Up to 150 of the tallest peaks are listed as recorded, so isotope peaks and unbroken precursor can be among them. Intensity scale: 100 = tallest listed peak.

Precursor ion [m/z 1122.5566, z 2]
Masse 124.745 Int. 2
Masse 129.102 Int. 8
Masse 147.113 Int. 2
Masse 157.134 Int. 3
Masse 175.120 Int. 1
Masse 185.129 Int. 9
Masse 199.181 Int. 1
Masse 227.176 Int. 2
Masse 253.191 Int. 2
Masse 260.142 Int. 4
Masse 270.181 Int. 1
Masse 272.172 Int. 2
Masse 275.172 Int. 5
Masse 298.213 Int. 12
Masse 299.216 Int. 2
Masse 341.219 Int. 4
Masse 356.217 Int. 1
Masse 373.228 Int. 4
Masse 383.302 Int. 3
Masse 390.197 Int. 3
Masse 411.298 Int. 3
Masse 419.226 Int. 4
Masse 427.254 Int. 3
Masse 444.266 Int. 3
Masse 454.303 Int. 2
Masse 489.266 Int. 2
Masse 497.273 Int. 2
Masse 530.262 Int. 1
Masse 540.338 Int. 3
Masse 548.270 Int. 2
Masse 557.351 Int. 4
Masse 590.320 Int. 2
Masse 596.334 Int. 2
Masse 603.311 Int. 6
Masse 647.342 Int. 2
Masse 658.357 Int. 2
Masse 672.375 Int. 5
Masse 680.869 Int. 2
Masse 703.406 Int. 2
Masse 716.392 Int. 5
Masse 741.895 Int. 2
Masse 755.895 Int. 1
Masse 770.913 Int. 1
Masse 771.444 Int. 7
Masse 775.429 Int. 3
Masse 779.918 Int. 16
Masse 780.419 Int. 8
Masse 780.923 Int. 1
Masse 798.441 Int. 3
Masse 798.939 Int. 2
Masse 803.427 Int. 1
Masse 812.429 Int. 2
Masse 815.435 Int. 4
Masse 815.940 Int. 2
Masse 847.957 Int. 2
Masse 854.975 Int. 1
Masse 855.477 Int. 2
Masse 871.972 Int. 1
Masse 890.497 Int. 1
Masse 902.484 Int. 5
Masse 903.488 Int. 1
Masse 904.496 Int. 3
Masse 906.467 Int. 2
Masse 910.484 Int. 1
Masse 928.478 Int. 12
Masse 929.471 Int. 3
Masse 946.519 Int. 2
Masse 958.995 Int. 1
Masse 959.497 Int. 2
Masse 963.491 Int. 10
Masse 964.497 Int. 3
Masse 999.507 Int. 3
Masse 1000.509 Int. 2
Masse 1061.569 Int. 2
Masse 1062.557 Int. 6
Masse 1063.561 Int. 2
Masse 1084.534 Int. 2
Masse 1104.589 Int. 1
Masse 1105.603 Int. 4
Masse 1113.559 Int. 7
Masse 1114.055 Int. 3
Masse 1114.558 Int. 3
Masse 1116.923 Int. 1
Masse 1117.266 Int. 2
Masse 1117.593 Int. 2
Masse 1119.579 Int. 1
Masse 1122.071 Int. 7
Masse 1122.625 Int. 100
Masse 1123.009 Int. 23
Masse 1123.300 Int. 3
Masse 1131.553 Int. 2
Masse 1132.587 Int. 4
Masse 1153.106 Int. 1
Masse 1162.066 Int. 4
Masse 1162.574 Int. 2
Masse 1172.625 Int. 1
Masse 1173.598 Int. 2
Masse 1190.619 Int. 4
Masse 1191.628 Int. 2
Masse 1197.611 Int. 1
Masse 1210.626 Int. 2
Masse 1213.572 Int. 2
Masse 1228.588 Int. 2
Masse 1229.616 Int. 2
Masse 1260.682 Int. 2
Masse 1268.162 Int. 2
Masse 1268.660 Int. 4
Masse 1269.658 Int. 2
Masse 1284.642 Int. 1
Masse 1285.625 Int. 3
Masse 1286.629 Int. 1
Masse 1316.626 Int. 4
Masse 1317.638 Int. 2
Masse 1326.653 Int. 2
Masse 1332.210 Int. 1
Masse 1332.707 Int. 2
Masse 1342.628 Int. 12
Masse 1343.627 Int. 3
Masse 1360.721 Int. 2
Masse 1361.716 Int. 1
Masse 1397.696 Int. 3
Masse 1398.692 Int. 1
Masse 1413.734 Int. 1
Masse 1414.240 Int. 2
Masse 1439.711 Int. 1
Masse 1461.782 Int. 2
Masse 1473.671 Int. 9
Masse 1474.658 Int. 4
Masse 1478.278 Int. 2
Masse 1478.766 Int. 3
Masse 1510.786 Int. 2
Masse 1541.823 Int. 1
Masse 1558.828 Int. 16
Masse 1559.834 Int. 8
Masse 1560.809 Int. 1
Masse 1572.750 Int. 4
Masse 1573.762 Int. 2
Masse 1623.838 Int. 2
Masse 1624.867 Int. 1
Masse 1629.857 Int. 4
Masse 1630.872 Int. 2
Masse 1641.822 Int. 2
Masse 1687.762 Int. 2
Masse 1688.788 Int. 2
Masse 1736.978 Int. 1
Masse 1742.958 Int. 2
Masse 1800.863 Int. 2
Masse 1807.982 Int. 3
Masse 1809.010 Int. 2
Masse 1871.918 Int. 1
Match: MKIALDVMGGDNAPDINVDGAK [0.99]
Mods: none; Precursor error: +2.7 ppm; Explained intensity: 26%; Source protein: Phosphate acyltransferase (plsX, B2UMF9); Protein positions: 1-22; Species: Akkermansia muciniphila; Observed mass: 2243.099 Da
Marked peaks: 129.102 = y1-H2O, 147.113 = y1, 260.142 = b2, 275.172 = y3, 373.228 = b3, 390.197 = y4, 444.266 = b4, 489.266 = y5, 548.270 = y11-H2O^2, 557.351 = b5, 603.311 = y6, 672.375 = b6, 716.392 = y7, 771.444 = b7, 902.484 = b8, 903.488 = b8 M+1, 928.478 = y9, 959.497 = b9, 999.507 = y10, 1000.509 = y10 M+1, 1113.559 = y11, 1114.558 = y11 M+1, 1131.553 = b11, 1228.588 = y12, 1285.625 = y13, 1286.629 = y13 M+1, 1316.626 = b13, 1317.638 = b13 M+1, 1342.628 = y14, 1343.627 = y14 M+1, 1473.671 = y15, 1572.750 = y16, 1573.762 = y16 M+1, 1641.822 = b16, 1687.762 = y17, 1800.863 = y18, 1871.918 = y19
Further peaks fit a co-eluting peptide: IALIEYKDGEKSYILAPTGLQVGMKVESGQK, charge 3, m/z 1122.61; its peaks: 185.129 = b2, 298.213 = b3, 411.298 = b4, 419.226 = y4, 540.338 = b5, 647.342 = y6, 703.406 = b6, 775.429 = y7, 906.467 = y8, 963.491 = y9, 1062.557 = y10, 1132.587 = b10, 1190.619 = y11, 1260.682 = b11, 1360.721 = y13, 1461.782 = y14, 1510.786 = b13, 1558.828 = y15, 1629.857 = y16, 1742.958 = y17, 1807.982 = b16

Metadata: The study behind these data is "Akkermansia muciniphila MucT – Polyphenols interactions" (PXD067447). The sample derives from Akkermansia muciniphila ATCC BAA-835. The sample: strain: MucT (ATCC BAA-835); material: cells; medium: basal medium; treatment: vehicle control; time: 21 h. The protease used was trypsin. For these measurements the instrument was Orbitrap Exploris 480 and fragmentation was done by HCD.